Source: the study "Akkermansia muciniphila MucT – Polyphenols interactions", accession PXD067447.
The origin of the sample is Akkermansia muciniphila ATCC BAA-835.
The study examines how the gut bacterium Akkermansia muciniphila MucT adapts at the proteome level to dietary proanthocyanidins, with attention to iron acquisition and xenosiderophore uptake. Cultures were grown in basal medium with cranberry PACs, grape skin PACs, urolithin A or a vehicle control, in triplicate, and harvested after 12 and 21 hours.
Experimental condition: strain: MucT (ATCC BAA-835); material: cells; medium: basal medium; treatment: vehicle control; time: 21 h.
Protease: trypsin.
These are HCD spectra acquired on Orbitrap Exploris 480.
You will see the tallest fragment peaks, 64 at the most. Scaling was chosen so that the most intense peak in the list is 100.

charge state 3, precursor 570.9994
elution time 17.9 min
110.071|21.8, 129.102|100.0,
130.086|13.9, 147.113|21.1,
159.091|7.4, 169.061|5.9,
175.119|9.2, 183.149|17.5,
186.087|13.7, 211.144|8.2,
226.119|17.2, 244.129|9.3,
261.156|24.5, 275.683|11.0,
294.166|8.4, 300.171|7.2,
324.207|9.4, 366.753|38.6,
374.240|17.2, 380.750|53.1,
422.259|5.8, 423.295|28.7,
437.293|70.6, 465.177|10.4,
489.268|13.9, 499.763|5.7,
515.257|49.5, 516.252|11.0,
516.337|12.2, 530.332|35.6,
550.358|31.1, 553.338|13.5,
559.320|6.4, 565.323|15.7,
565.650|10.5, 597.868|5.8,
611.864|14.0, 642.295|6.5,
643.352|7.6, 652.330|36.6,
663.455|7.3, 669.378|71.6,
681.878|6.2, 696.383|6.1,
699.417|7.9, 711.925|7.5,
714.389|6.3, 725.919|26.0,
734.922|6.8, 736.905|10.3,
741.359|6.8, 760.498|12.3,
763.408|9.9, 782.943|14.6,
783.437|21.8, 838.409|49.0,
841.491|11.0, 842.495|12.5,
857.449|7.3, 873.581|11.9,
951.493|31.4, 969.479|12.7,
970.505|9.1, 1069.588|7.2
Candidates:
* HRKKPILWYDINK [firm]
Elemental formula: C81H127N23O18; Share of listed intensity explained: 66%; Source protein: beta-N-acetylhexosaminidase (Amuc_1032, B2UQX3); Position in protein: 322-334; Taxon: Akkermansia muciniphila; Neutral mass: 1709.976 Da
Annotated peaks: 110.071 immonium H, 129.102 y1-H2O, 130.086 y1-NH3, 147.113 y1, 159.091 immonium W, 183.149 PI-CO internal, 211.144 PI internal, 244.129 y2-NH3, 261.156 y2, 275.683 b4 2+, 294.166 b2, 300.171 LW internal, 324.207 b5 2+, 374.240 y3, 380.750 b6 2+, 422.259 b3, 437.293 b7 2+, 465.177 WYD internal, 489.268 y4, 530.332 b8 2+, 550.358 b4, 565.323 p-NH3 3+, 611.864 b9 2+, 652.330 y5, 669.378 b10 2+, 725.919 b11 2+, 760.498 b6, 782.943 b12 2+, 838.409 y6, 873.581 b7, 951.493 y7
Another precursor seems to contribute: GQYGHVVIDVKPNER/3 at m/z 570.97, with 175.119 y1, 186.087 b2, 515.257 y4, 642.295 b6, 643.352 y5, 857.449 y7, 969.479 b9